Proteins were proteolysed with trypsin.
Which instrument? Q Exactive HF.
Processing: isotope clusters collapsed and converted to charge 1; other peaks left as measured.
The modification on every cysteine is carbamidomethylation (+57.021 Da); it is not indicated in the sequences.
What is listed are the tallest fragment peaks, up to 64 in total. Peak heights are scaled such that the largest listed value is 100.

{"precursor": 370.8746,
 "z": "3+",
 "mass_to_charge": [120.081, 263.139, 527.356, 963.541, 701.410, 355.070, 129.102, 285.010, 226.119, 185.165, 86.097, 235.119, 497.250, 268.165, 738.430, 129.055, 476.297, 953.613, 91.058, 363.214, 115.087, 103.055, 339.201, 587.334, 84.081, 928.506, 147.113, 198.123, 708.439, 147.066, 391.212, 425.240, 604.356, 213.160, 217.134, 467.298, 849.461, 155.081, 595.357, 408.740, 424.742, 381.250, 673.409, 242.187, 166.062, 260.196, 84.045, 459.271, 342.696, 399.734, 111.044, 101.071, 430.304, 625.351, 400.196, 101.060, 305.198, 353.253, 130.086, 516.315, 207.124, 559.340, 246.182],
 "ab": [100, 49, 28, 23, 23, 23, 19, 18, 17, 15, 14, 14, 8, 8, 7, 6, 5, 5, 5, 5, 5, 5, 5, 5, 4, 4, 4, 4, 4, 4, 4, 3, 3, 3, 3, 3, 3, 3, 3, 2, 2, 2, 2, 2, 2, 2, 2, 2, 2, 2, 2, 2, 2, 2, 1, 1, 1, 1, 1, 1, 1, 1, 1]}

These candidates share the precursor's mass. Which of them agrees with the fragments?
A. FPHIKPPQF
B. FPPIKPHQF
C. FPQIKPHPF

Result: C, FPQIKPHPF. For the b and y ions, the match counts are 1 for A, 1 for B and 7 for C.

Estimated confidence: 0.99
Fragment annotation:
84.045: imm. Q-17
84.081: imm. K-17
86.097: imm. L/I
101.071: imm. Q
120.081: imm. F
198.123: int. PQ-28
207.124: int. PH-28
217.134: a2
226.119: int. PQ
235.119: int. PH
242.187: int. IK
263.139: y2
339.201: int. PQI
363.214: int. KPH
400.196: y3
424.742: b7^2
467.298: int. PQIK
476.297: int. IKPH
497.250: y4
625.351: y5
701.410: int. PQIKPH
738.430: y6
849.461: y7-17
928.506: b8-17
963.541: y8